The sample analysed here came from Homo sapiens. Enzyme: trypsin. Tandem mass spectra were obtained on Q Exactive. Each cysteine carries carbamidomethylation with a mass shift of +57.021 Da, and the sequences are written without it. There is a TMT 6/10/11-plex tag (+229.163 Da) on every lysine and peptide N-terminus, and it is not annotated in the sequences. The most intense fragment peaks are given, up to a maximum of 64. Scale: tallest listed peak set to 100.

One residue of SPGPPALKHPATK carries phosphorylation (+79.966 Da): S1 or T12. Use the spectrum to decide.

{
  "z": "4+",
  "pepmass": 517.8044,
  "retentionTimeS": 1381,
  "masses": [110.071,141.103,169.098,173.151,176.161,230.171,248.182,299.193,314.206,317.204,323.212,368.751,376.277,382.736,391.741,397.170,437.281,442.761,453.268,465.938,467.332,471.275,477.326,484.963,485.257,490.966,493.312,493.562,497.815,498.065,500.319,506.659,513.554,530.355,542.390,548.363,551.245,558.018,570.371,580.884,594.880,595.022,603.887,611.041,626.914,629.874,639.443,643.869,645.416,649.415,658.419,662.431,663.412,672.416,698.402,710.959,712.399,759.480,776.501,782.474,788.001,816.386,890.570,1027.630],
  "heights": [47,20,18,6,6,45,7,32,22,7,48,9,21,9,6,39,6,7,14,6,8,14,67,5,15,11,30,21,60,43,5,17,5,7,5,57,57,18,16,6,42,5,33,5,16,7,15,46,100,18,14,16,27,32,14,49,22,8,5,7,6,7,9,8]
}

S1 is the site: S[Phospho]PGPPALKHPATK. Supporting ion data: y2 at 477.326, y3 at 548.363 and y4 at 645.416. Fit: S1, not T12.

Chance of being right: 99%
Annotation:
110.071  immonium H
141.103  int(PA-CO)
169.098  int(PA)
230.171  intact tag
314.206  y4-H2O++
323.212  y4++
376.277  y1
382.736  y5-H2O++
391.741  y5++
397.170  b1
453.268  b3-H3PO4
477.326  y2
493.312  prec-H3PO4++++
493.562  prec-H3PO4++++ 13C
506.659  y10+++
513.554  prec-NH3++++
530.355  y3-H2O
542.390  int(ALK)
548.363  y3
551.245  b3
558.018  y12+++
570.371  y6++
594.880  b8-H3PO4++
626.914  y7++
639.443  int(PALK)
643.869  b8++
645.416  y4
662.431  y8++
663.412  b9-H3PO4++
710.959  y9++
712.399  b9++
759.480  y10++
776.501  int(PALKH)
782.474  y5
788.001  y11++
816.386  b6